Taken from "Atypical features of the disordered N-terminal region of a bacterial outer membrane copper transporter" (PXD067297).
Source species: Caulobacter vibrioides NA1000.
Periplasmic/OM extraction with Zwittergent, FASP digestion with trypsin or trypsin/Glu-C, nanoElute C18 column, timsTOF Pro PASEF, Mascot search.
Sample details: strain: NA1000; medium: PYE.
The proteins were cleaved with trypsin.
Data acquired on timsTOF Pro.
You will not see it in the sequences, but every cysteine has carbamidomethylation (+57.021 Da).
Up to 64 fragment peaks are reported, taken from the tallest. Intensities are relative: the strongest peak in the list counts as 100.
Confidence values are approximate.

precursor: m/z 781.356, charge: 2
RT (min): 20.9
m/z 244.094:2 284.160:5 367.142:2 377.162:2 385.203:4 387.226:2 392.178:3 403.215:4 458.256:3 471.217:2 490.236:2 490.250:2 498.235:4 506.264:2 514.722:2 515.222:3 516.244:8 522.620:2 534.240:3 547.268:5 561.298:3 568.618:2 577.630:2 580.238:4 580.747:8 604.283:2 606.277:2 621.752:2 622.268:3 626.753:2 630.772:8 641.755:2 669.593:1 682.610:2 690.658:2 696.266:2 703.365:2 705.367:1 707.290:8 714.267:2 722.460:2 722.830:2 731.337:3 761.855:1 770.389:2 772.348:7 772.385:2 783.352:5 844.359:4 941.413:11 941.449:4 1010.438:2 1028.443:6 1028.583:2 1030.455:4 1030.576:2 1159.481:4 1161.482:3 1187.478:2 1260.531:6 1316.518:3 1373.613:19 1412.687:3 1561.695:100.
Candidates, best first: {"TSLTMSPHCGDEVK": "99%"}
PTMs: only the fixed ones
Chemical formula: C63H104N18O24S2
Matched intensity: 65%
Cleavages seen: 10 of 13
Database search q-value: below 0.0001
From protein: Phosphomannomutase/phosphoglucomutase (CCNA_02347, A0A0H3CAF5)
Taxon: Caulobacter vibrioides
Measured neutral mass: 1560.697 Da
What each peak is: {"precursor+": 1561.695, "y12+": 1373.613, "y8+": 941.413, "y11++": 630.772, "b5-H2O+": 516.244, "precursor-H2O++": 772.348, "y9+": 1028.443, "y11+": 1260.531, "b3-H2O+": 284.160, "y5+": 547.268, "y10++": 580.238, "y7+": 844.359, "b4-H2O+": 385.203, "b4+": 403.215, "y10+": 1159.481, "b12+": 1316.518, "y9-H2O+": 1010.438, "y9++": 514.722, "y4+": 490.250, "b11+": 1187.478}